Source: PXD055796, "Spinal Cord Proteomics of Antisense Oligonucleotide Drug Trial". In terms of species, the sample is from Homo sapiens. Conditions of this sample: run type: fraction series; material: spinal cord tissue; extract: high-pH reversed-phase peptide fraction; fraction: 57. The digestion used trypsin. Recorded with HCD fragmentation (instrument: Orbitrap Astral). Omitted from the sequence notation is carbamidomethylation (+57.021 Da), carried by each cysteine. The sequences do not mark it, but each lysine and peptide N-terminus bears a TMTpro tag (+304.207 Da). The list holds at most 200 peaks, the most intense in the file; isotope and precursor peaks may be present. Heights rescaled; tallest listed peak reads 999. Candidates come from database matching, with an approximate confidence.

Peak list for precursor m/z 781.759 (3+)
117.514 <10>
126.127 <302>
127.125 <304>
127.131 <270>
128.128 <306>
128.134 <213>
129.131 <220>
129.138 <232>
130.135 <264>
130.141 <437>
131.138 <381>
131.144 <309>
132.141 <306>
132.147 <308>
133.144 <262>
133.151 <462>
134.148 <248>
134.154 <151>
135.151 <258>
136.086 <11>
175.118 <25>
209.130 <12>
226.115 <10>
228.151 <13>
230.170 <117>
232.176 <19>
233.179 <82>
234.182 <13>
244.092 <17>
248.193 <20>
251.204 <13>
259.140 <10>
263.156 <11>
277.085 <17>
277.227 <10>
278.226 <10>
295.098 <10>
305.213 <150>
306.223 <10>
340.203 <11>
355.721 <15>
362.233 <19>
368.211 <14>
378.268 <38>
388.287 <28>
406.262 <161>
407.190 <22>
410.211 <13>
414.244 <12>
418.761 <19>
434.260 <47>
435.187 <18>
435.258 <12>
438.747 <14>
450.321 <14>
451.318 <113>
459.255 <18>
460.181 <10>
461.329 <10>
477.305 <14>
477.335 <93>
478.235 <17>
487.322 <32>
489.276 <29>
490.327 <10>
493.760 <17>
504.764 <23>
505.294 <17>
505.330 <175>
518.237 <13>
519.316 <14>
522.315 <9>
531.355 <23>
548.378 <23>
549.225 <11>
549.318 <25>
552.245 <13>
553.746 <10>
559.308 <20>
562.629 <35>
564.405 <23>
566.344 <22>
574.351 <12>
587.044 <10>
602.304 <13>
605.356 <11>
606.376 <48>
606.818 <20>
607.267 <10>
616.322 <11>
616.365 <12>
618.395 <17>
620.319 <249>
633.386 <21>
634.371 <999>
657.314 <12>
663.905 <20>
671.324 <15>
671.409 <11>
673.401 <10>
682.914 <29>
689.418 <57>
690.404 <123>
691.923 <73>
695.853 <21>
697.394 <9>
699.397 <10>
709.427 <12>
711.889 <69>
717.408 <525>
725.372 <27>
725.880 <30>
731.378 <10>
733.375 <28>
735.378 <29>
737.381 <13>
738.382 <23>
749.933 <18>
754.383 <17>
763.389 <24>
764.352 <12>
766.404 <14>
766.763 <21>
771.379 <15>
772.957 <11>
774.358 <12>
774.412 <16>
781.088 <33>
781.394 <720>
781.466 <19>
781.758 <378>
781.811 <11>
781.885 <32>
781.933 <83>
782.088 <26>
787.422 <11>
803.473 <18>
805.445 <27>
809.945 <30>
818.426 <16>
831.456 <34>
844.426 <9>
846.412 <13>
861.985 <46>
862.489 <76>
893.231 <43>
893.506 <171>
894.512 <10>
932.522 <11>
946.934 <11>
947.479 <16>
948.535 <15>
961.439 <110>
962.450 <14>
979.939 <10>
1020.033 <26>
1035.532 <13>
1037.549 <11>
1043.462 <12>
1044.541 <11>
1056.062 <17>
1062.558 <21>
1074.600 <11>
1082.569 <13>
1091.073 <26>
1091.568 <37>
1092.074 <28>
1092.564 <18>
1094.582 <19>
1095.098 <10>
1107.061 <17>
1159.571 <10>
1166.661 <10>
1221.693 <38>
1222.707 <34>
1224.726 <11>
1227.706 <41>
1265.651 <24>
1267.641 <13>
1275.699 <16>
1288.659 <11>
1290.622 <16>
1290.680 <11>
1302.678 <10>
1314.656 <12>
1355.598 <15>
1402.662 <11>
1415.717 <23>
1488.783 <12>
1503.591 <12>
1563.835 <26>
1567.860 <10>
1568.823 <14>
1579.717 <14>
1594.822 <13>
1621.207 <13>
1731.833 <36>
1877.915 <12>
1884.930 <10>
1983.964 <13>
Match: EADPEDGKPVMDK (firm)
Modified residues: only the fixed ones | Chemical formula: C83[13C]21H170N18[15N]6O33S | Theoretical neutral mass: 2342.2609 Da | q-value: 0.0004 | Protein match: Calpastatin (CAST, P20810) | Species: Homo sapiens | Measured neutral mass: 2342.255 Da | Stretches of unproven order: P4-E5, G7-K8
Interpreted peaks: 126.127 reporter ion | 127.125 reporter ion | 127.131 reporter ion | 128.128 reporter ion | 128.134 reporter ion | 129.131 reporter ion | 129.138 reporter ion | 130.135 reporter ion | 130.141 reporter ion | 131.138 reporter ion | 131.144 reporter ion | 132.141 reporter ion | 132.147 reporter ion | 133.144 reporter ion | 133.151 reporter ion | 134.148 reporter ion | 134.154 reporter ion | 135.151 reporter ion | 305.213 whole tag | 406.262 a(1) | 434.260 b(1) | 438.747 y(5)-NH3²⁺ | 451.318 y(1) | 477.305 a(2) | 505.294 b(2) | 549.318 y(2)-NH3 | 566.344 y(2) | 602.304 b(3)-H2O | 605.356 int DGK | 620.319 b(3) | 682.914 y(7)-H2O²⁺ | 691.923 y(7)²⁺ | 697.394 y(3) | 725.880 b(8)²⁺ | 774.412 b(9)²⁺ | 781.758 p³⁺ | 805.445 y(9)-NH3²⁺ | 831.456 int PEDGK | 846.412 b(5) | 862.489 y(10)²⁺ | 893.506 y(5) | 894.512 y(5)+i | 961.439 b(6) | 962.450 b(6)+i